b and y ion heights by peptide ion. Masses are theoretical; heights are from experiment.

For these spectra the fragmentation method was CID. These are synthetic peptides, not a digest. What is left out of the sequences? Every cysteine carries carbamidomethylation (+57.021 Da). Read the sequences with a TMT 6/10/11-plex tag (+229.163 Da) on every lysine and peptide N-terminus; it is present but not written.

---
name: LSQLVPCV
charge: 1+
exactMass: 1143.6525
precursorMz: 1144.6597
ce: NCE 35
mz_array: [430.286,558.345,671.429,770.497,1027.581]
intensity_array: [2,13,38,100,4]
ion: ["b2","b3","b4","b5","b7"]

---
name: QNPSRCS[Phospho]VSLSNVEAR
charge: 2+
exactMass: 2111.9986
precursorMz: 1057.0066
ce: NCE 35
mz_array: [358.229,375.199,472.272,474.267,569.324,571.266,588.310,656.357,675.342,719.839,763.355,772.848,788.426,812.458,820.377,821.374,869.911,875.458,878.396,934.432,969.951,972.488,974.527,1139.487,1141.525,1238.555,1301.556,1325.587,1438.671,1457.657,1525.703,1544.689,1639.746,1641.741,1738.814,1755.784,1867.857,1938.894]
intensity_array: [8,6,25,9,3,3,20,3,41,7,5,13,26,25,2,17,36,100,10,14,18,18,59,2,43,7,11,3,6,2,3,11,7,33,11,4,26,8]
ion: ["b1","y3","b2","y4","b3","y10++","y5","b4","y6","b10++","b11++","y13++","y7","b5","b12++","y14++","b13++","y8","y15++","b14++","b15++","b6","y9","b7","y10","b8","y11","b9","b10","y12","b11","y13","b12","y14","b13","y15","b14","b15"]

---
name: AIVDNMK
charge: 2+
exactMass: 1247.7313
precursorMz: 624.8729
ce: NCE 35
mz_array: [301.207,376.276,414.291,474.773,507.316,513.360,621.359,628.387,736.386,742.430,835.455,873.470,948.539]
intensity_array: [73,75,100,1,27,88,16,11,83,10,52,7,25]
ion: ["b1","y1","b2","y6++","y2","b3","y3","b4","y4","b5","y5","b6","y6"]

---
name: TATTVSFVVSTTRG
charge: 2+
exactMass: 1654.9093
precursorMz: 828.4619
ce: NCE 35
mz_array: [331.218,333.188,402.255,434.236,503.303,521.268,526.790,604.350,620.336,703.419,719.405,790.451,866.473,937.519,953.505,1036.588,1052.573,1135.656,1153.621,1222.688,1254.669,1325.706,1424.783]
intensity_array: [25,4,28,6,43,26,6,49,23,60,38,87,32,40,100,74,47,58,72,13,62,68,4]
ion: ["b1","y3","b2","y4","b3","y5","y10++","b4","y6","b5","y7","b6","y8","b7","y9","b8","y10","b9","y11","b10","y12","y13","b12"]

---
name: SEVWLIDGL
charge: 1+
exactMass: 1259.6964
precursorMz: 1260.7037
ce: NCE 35
mz_array: [446.245,545.313,731.393,844.477,957.561,1072.588,1129.609]
intensity_array: [9,16,28,53,46,100,15]
ion: ["b2","b3","b4","b5","b6","b7","b8"]

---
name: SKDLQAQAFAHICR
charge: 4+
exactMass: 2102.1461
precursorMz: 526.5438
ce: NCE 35
mz_array: [175.119,293.150,328.668,335.150,337.734,395.247,401.201,402.203,437.721,438.896,448.234,451.789,477.238,501.751,515.818,537.269,551.337,552.647,585.293,590.342,596.324,601.298,615.366,643.685,650.885,656.330,657.840,715.354,724.419,759.938,789.487,803.398,828.467,874.435,1002.494]
intensity_array: [3,17,6,10,1,39,1,15,11,3,25,23,3,9,42,7,34,23,34,13,3,33,59,13,100,27,18,4,30,39,2,16,1,12,1]
ion: ["y1","y4++","y5++","y2","b2++","b3++","y10+++","y6++","y7++","y11+++","y3","b4++","y12+++","y8++","b5++","y9++","b6++","b11+++","y4","b12+++","y13+++","y10++","b7++","b13+++","b8++","y5","y11++","y12++","b9++","b10++","b3","y6","b11++","y7","y8"]

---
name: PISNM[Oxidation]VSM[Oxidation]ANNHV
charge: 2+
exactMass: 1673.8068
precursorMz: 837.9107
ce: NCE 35
mz_array: [440.307,701.304,779.371,788.417,887.404,974.518,1420.676]
intensity_array: [9,9,100,82,18,9,18]
ion: ["b2","y6","b12++","b5","y8","b7","b11"]

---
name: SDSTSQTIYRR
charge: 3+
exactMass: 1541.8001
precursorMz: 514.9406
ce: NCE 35
mz_array: [175.119,247.645,304.187,317.202,331.220,354.711,418.741,432.229,462.257,494.283,519.261,556.296,607.367,613.810,620.309,684.852,707.341,708.415,835.399,836.474,936.447,1049.531,1212.595]
intensity_array: [24,4,5,4,6,8,9,57,9,28,6,70,7,9,24,100,16,15,9,4,8,3,2]
ion: ["y1","y3++","y4++","b1","y2","y5++","y6++","b2","y7++","y3","b3","y9++","y4","y10++","b4","b10++","b5","y5","b6","y6","b7","b8","b9"]

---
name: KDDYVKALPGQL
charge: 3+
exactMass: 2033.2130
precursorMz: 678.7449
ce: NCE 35
mz_array: [260.160,351.731,409.245,414.235,490.776,527.319,587.428,598.356,609.376,666.890,702.455,718.939,754.458,811.000,817.482,888.037,952.066,955.614,1217.745,1332.772]
intensity_array: [1,6,23,13,3,2,2,7,1,2,1,12,33,100,2,6,1,1,4,1]
ion: ["y2","b2++","b3++","y4","b4++","y5","b1","y6","y9++","y10++","b2","b6++","b7++","b8++","b3","b10++","b11++","y7","y9","y10"]